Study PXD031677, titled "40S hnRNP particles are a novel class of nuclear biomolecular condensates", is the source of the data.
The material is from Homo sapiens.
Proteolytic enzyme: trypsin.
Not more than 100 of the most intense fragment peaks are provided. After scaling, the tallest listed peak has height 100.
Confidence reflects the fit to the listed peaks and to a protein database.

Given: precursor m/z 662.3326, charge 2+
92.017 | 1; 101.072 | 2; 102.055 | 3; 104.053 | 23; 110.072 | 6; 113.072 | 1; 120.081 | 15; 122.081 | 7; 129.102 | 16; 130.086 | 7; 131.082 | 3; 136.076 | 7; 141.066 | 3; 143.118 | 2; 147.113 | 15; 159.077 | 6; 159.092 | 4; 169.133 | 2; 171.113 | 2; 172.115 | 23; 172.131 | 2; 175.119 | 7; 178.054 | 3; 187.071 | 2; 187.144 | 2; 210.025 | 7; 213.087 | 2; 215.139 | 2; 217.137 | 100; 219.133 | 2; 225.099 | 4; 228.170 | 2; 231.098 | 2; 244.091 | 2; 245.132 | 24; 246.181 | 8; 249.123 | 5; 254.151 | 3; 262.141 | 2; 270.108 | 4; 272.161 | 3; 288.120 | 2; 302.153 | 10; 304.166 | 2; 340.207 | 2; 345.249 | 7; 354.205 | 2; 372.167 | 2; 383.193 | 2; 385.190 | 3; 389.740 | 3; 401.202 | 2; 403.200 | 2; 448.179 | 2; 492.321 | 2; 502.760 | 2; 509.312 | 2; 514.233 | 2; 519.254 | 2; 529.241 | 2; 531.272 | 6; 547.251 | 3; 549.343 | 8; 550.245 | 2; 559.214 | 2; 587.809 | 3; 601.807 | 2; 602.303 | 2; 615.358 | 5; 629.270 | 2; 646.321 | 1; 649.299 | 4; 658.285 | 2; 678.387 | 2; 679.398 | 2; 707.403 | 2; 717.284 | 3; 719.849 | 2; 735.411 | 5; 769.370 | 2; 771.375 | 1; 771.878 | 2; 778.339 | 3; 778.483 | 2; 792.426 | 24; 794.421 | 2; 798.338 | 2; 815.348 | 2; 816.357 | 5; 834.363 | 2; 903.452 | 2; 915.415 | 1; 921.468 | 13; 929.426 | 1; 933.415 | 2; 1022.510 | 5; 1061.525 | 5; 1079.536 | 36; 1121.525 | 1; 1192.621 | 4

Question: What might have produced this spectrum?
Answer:
* MLGTEGGEGFVVK (firm, 99%)

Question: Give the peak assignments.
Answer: E immonium at 102.055, M immonium at 104.053, F immonium at 120.081, y1-H2O at 129.102, y1-NH3 at 130.086, internal GT-CO at 131.082, internal GT-H2O at 141.066, internal LG-CO at 143.118, y1 at 147.113, internal GT at 159.077, internal LG at 171.113, internal EG at 187.071, internal TE-H2O at 213.087, a2 at 217.137, y2-H2O at 228.170, internal TE at 231.098, internal EGG at 244.091, b2 at 245.132, y2 at 246.181, internal LGT-H2O at 254.151, internal GTE-H2O at 270.108, internal LGT at 272.161, internal GTE at 288.120, b3 at 302.153, internal GFV at 304.166, y3 at 345.249, b4-H2O at 385.190, internal LGTE at 401.202, b4 at 403.200, y4 at 492.321, y10-H2O^2 at 502.760, b5-H2O at 514.233, y11-H2O^2 at 531.272, y5 at 549.343, y12-H2O^2 at 587.809, y6 at 678.387, y7 at 735.411, y8 at 792.426, y9-H2O at 903.452, y9 at 921.468, y10 at 1022.510, y11-H2O at 1061.525, y11 at 1079.536, y12 at 1192.621